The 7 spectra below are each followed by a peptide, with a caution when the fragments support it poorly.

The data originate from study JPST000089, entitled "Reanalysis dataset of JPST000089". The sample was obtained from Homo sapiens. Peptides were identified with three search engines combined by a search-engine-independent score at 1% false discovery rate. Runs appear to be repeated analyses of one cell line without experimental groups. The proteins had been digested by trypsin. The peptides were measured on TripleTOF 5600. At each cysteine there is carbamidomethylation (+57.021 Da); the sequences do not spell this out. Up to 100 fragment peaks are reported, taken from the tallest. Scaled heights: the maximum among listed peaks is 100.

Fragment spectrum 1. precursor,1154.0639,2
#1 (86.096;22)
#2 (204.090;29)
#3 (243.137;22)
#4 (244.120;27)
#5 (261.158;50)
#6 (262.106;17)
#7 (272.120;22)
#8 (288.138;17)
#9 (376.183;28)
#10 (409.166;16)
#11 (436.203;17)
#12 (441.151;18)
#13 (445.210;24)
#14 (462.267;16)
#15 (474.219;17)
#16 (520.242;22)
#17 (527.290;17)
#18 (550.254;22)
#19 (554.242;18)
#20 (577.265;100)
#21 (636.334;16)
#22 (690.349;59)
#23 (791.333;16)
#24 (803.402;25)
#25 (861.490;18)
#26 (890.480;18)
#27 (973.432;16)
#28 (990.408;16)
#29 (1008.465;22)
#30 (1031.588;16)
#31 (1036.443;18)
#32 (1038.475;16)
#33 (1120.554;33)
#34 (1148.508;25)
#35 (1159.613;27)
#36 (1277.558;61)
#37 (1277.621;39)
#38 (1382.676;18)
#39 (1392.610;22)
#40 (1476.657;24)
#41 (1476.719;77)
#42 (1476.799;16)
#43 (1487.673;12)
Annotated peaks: y2 +NK 261.158, y3 +D 376.183, y5 +GS 520.242, y6 +G 577.265, y7 +I 690.349, y12 1159.613, b9 1148.508, b10 +E 1277.558, y4-H2O 445.210, b13-NH3 1487.673, immonium L/I 86.096
Best match: RDENVCNFLEGGLLIGGSDNK (0.90)

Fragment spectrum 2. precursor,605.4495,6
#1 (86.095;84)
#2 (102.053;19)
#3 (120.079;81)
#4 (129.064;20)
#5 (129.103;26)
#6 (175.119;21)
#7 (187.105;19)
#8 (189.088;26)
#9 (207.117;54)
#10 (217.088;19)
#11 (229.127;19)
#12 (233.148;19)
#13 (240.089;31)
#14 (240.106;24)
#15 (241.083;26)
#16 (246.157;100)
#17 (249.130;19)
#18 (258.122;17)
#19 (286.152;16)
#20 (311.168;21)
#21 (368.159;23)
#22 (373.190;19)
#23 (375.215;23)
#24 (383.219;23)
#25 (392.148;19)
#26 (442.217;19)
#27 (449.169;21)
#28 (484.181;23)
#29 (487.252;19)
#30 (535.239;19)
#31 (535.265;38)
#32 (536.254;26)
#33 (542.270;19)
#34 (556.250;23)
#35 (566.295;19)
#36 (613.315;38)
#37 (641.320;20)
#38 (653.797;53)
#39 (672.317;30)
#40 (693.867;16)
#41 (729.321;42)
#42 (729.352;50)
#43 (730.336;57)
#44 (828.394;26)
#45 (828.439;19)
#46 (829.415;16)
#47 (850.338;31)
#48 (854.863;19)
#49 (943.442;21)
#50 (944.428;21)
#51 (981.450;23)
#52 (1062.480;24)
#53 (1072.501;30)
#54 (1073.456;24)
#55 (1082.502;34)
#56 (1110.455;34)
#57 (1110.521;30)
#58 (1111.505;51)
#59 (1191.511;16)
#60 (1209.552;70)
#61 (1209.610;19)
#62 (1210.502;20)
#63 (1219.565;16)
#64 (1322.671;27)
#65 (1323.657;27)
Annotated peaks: y1 +R 175.119, y2 +A 246.157, y5 +SSD 535.239, y6 +H 672.317, y7 +G 729.321, y8 +V 828.394, y12²⁺ 653.797, y16²⁺ 854.863, b9 981.450, b11 +EV 1209.552, y2-NH3 229.127, FED internal 392.148, immonium L/I 86.095, immonium F 120.079
Best match: FLNEHPGGEEVLLEQAGVDASESFEDVGHSSDAR (0.90)

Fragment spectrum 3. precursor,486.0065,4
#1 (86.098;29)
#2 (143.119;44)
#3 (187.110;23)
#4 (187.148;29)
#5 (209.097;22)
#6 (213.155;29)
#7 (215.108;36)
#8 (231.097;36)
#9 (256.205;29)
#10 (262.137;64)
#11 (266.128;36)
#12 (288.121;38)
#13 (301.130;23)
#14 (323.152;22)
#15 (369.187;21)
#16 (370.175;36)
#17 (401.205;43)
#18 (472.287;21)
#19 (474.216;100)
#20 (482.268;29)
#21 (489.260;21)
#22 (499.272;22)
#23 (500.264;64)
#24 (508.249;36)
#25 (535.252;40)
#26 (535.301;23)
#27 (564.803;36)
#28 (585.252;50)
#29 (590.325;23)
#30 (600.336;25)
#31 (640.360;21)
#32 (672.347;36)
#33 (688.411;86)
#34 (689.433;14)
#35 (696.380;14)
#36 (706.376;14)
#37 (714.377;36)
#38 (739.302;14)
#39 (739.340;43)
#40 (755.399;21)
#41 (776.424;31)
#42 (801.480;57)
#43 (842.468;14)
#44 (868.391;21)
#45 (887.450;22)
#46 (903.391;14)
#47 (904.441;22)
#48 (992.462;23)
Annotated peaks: y2 +DK 262.137, y4 +PD 474.216, y6 +HQ 739.340, y6²⁺ 370.175, y8²⁺ +LY 508.249, b5 500.264, b7 +VD 714.377, y5-NH3 585.252, b5-H2O 482.268, TEG internal 288.121, TEGL internal 401.205, immonium L/I 86.098
Best match: VTEGLVDVILYHQPDDK (0.90)

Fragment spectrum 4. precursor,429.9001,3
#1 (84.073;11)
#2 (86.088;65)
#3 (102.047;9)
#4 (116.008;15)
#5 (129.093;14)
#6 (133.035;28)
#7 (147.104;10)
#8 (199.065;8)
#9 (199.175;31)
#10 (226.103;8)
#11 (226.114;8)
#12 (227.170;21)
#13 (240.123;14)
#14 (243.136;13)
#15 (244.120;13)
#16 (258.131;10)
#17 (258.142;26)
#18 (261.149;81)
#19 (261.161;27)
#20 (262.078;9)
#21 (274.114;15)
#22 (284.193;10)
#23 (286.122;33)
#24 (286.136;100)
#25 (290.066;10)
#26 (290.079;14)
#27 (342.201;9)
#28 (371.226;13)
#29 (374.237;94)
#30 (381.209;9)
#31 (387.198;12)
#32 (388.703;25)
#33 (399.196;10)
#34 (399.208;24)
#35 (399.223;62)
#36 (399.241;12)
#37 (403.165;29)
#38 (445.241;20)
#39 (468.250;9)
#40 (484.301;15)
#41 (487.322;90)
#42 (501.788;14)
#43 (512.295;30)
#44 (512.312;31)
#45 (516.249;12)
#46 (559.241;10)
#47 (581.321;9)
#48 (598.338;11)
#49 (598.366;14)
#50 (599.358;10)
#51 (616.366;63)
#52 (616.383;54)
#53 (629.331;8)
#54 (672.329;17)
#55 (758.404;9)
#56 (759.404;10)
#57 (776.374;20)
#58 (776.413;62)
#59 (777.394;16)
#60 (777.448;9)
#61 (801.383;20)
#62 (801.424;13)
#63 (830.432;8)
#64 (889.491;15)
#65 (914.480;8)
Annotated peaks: y2 +NK 261.161, y3 +I 374.237, y4 +L 487.322, y5 +E 616.366, y6²⁺ +C 388.703, y7 +L 889.491, y7²⁺ 445.241, y8²⁺ +I 501.788, b3 +DGI 286.136, b4 +I 399.223, b5 +L 512.312, b6 +C 672.329, b7 +E 801.383, b8 +L 914.480, y5-H2O 598.366, b4-H2O 381.209, a3 258.142, EL internal 243.136, CE internal 290.079, LCE internal 403.165, ILCE internal 516.249
Best match: DGIILCELINK (0.99)

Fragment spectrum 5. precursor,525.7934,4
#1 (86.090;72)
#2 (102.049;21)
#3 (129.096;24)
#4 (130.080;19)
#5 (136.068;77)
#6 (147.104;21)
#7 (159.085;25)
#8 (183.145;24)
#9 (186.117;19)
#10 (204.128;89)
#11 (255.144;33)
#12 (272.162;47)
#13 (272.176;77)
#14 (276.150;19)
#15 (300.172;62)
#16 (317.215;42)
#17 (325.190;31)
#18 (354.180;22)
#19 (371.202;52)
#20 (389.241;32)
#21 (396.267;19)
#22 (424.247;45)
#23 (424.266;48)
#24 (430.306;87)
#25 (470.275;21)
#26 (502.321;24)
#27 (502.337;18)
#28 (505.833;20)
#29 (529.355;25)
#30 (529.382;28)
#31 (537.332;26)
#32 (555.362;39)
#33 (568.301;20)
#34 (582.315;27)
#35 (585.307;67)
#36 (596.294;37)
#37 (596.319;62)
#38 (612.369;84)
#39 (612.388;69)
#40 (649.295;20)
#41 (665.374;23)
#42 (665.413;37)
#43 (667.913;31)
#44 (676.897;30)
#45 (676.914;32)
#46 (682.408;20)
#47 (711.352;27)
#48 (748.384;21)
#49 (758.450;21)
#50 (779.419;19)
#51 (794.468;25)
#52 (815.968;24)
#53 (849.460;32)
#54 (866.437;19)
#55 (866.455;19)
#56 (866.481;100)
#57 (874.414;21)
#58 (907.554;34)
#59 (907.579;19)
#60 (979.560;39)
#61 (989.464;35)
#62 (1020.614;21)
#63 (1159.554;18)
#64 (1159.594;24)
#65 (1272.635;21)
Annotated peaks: y3 +LGK 317.215, y4 +L 430.306, y10²⁺ 555.362, y11²⁺ +N 612.369, y12²⁺ +E 676.897, b2 +WL 300.172, b3 +A 371.202, b4 +V 470.275, b5 +D 585.307, a2 272.176
Best match: WLAVDYENVRPDIVLLGK (0.99)

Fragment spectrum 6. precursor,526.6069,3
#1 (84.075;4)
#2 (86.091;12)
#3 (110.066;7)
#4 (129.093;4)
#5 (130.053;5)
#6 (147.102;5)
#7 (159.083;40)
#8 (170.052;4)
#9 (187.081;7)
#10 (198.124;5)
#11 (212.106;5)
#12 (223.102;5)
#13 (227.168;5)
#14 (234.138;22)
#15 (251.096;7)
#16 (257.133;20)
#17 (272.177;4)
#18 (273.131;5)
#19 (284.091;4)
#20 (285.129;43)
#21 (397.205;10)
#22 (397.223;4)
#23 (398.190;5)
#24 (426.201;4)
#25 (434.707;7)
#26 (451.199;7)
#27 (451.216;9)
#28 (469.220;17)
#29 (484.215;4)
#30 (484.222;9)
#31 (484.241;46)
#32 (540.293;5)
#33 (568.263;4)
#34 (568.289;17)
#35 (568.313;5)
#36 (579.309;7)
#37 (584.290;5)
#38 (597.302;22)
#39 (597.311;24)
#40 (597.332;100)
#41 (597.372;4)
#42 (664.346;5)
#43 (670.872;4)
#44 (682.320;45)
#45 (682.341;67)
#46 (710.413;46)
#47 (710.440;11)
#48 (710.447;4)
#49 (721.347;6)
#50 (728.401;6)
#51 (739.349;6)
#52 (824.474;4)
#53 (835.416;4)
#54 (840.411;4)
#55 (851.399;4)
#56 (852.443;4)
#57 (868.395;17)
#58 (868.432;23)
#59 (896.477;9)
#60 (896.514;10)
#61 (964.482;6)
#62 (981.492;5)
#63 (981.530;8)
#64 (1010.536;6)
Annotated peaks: y3 +YSK 397.205, y4 +S 484.241, y5 +I 597.332, y6 +L 710.413, y7 +W 896.477, y8 +N 1010.536, b4 469.220, b5 +V 568.289, b6 +N 682.341, b7 +W 868.395, b7²⁺ 434.707, b8 +L 981.492, y5-H2O 579.309, b4-H2O 451.216, b7-NH3 851.399, b7-NH3²⁺ 426.201, b8-NH3 964.482, a5 540.293, a7 840.411
Best match: HFPSVNWLISYSK (0.99)

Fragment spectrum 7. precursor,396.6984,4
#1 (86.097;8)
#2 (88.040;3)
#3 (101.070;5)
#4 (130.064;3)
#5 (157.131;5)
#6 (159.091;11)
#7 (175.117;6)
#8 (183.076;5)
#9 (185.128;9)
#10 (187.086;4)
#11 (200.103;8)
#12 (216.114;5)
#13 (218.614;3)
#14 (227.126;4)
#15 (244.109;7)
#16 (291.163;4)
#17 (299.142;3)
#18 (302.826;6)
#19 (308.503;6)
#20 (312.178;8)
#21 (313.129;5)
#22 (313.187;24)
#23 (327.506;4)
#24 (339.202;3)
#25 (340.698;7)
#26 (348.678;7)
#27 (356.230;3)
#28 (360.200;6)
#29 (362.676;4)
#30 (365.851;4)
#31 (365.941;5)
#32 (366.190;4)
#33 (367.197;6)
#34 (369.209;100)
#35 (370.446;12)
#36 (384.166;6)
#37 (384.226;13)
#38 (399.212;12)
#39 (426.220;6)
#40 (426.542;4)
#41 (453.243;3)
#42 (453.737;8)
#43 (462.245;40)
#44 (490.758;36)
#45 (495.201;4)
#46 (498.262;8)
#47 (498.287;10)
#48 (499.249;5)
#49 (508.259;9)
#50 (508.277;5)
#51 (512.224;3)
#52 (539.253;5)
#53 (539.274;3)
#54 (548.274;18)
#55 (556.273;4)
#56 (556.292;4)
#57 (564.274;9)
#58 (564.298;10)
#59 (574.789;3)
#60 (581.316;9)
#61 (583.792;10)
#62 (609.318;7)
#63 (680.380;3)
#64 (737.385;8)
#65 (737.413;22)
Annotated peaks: y1 +R 175.117, y2 +H 312.178, y3 +S 399.212, b2 +LA 185.128, b3 +Q 313.187, b5 +EN 556.273, b5-NH3 539.253, a2 157.131, immonium L/I 86.097, immonium Q 101.070, immonium W 159.091
Best match: LAQENGWGVMVSHR (0.75)